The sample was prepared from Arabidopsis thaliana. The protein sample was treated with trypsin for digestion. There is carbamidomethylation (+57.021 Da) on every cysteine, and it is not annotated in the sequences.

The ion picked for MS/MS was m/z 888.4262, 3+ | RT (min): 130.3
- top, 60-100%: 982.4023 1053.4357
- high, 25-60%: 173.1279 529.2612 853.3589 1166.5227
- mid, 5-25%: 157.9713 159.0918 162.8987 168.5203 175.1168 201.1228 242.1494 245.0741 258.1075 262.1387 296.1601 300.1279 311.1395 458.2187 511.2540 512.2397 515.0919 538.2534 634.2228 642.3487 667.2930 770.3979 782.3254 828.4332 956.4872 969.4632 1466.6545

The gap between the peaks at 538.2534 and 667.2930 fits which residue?
With a residue mass of 129.0426, glutamate (E) matches the gap of 129.0396.

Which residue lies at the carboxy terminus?
K, lysine.

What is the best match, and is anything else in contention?
SIEQAIQWLEGNQLAEADEFEDK
Confidence in the match: 90%

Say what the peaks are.
y9 1053.4357, y8 982.4023, y10 1166.5227, y7 853.3589, b5 529.2612, a2 173.1279, y4 538.2534, y6 782.3254, Imm-W 159.0918, y2 262.1387, b2 201.1228, int. EQ 258.1075, b5-H2O 511.2540, b4 458.2187, int. GNQ 300.1279, b6 642.3487, b5-NH3 512.2397, b8 956.4872, y5 667.2930, int. IQ 242.1494, b7 770.3979